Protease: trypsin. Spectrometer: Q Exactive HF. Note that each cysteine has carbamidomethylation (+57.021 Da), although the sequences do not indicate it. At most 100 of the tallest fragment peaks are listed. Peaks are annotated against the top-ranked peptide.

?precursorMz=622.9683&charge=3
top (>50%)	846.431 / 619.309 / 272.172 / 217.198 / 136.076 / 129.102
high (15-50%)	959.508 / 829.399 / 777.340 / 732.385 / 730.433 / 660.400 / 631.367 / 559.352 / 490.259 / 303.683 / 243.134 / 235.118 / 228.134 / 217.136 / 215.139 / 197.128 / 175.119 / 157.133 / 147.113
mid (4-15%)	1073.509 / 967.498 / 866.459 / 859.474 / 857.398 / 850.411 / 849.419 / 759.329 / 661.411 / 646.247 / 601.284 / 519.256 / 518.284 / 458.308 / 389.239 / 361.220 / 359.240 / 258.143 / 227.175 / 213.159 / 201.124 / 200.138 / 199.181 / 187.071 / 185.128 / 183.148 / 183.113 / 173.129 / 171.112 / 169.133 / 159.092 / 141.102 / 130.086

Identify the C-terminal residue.
R, that is, arginine.

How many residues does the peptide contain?
Number of residues: 16.

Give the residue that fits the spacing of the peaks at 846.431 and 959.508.
The two peaks differ by 113.077; this matches leucine or isoleucine (L/I), residue mass 113.084.

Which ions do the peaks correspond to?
{"175.12": "y1+ +R", "361.22": "y3+ +SV", "490.26": "y4+ +E", "619.31": "y5+ +E", "732.39": "y6+ +I", "846.43": "y7+ +N", "959.51": "y8+ +I", "777.34": "b7+", "601.28": "y5-H2O+", "829.40": "y7-NH3+", "646.25": "b6-H2O+", "759.33": "b7-H2O+"}

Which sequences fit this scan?
QFSDGEIMINIEESVR
ID confidence: 99%